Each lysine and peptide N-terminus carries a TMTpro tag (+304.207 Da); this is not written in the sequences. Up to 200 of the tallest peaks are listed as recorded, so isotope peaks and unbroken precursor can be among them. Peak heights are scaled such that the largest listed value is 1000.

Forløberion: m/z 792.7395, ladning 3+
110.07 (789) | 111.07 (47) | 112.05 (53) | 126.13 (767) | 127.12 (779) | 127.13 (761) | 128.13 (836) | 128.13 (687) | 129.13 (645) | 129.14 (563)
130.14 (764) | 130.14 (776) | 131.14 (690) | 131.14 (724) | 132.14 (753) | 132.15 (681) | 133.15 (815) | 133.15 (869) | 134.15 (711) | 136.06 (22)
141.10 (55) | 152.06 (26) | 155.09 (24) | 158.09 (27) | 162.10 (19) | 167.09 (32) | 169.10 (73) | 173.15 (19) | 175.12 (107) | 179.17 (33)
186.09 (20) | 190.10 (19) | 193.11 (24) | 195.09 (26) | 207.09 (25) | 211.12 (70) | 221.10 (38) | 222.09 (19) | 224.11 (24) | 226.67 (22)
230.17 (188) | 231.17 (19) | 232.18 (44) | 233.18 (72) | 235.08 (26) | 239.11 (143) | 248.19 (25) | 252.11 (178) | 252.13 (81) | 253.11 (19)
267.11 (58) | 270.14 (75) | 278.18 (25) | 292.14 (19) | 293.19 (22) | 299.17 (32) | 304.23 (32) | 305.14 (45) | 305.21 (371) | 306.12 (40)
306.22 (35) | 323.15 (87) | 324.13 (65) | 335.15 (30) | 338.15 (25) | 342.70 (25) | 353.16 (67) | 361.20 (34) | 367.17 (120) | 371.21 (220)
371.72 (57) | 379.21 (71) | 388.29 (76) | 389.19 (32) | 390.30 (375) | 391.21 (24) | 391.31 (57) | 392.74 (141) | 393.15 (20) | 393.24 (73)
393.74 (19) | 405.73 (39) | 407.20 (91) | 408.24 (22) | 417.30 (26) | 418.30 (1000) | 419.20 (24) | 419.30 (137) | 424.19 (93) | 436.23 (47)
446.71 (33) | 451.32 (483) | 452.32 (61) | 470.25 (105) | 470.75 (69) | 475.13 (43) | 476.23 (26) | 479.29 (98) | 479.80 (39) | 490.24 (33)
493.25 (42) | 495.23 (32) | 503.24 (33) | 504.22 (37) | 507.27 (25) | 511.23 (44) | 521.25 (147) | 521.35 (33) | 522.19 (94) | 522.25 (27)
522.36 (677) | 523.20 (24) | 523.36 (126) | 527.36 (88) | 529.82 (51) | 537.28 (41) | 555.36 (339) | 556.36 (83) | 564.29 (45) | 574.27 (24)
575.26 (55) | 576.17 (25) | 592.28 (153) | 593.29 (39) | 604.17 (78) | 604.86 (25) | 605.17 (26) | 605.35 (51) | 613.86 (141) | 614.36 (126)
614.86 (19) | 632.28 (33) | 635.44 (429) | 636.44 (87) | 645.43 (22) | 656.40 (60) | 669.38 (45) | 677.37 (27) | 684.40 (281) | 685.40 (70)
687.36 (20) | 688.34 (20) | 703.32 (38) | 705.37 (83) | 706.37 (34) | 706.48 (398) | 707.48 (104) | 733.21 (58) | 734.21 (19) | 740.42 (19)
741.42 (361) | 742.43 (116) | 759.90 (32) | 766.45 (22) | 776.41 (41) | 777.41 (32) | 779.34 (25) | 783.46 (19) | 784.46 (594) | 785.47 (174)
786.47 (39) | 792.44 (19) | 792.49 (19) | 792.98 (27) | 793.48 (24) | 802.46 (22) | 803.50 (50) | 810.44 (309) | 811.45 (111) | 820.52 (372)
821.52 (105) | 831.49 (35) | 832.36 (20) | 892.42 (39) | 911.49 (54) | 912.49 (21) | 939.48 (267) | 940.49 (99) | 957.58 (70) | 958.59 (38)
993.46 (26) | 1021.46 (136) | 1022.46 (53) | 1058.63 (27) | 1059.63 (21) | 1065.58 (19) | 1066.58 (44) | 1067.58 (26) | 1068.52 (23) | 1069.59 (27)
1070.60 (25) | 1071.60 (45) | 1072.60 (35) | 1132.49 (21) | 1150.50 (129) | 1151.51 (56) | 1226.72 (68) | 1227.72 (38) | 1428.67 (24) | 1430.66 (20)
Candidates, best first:
- IHEGC(+47.98)EEPATHNALAK, probability 0.90
Modifications: trioxidation on C5; Calculated monoisotopic mass: 2375.2037 Da; Bonds covered: 14 of 15; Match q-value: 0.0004; Order not shown by the fragments: P8-A9
Annotation: 418.30: b1, 133.15: reporter, 128.13: reporter, 133.15: reporter, 110.07: immonium H, 127.12: reporter, 130.14: reporter, 126.13: reporter, 130.14: reporter, 127.13: reporter, 132.14: reporter, 131.14: reporter, 134.15: reporter, 131.14: reporter, 128.13: reporter, 132.15: reporter, 522.36: y2, 129.13: reporter, 129.14: reporter, 451.32: y1, 635.44: y3, 706.48: y4, 390.30: a1, 820.52: y5, 305.21: intact tag, 741.42: b4, 555.36: b2, 684.40: b3, 371.21: b4 2+, 252.11: internal HN, 592.28: internal PATHNA, 521.25: internal PATHN, 239.11: internal TH, 613.86: y9 2+, 419.30: b1 iso1, 1021.46: b6, 1150.50: b7, 614.36: y9 2+ iso1, 523.36: y2 iso1, 742.43: b4 iso1, 821.52: y5 iso1, 707.48: y4 iso1, 479.29: y6 2+, 424.19: internal ATHN, 407.20: internal PATH, 527.36: a2, 323.15: internal HNA, 636.44: y3 iso1, 556.36: b2 iso1, 252.13: internal PAT-H2O, 270.14: internal PAT, 169.10: internal PA, 685.40: b3 iso1, 211.12: internal TH-CO, 957.58: y6, 1226.72: y9, 353.16: internal THN, 324.13: internal HEG, 452.32: y1 iso1, 656.40: a3, 267.11: internal HE, 391.31: a1 iso1, 371.72: b4 2+ iso1, 1151.51: b7 iso1, 141.10: internal PA-CO, 1022.46: b6 iso1, 605.35: y9-NH3 2+, 529.82: y7 2+, 803.50: y5-NH3, 436.23: internal HNAL, 111.07: immonium H iso1, 669.38: y10-H2O 2+, 511.23: b6 2+, 475.13: internal HEGC(+47.98), 306.12: internal HEG-H2O, 892.42: b5, 593.29: internal PATHNA iso1, 479.80: y6 2+ iso1, 1227.72: y9 iso1, 958.59: y6 iso1, 221.10: internal TH-H2O, 306.22: intact tag iso1, 446.71: b5 2+, 299.17: internal NAL, 335.15: internal THN-H2O, 522.25: internal PATHN iso1, 1058.63: y7, 158.09: internal NA-CO, 993.46: a6, 278.18: b2 2+, 342.70: b3 2+, 604.86: y9-H2O 2+, 224.11: internal HN-CO, 1059.63: y7 iso1, 1132.49: b7-H2O, 186.09: internal NA, 253.11: internal HN iso1, 614.86: y9 2+ iso2

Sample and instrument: The sample comes from Homo sapiens. Sample conditions: strain: LNCaP; material: nuclear lysate. The sample was digested using trypsin. Instrument used: Orbitrap Exploris 480. Fragmentation used: HCD.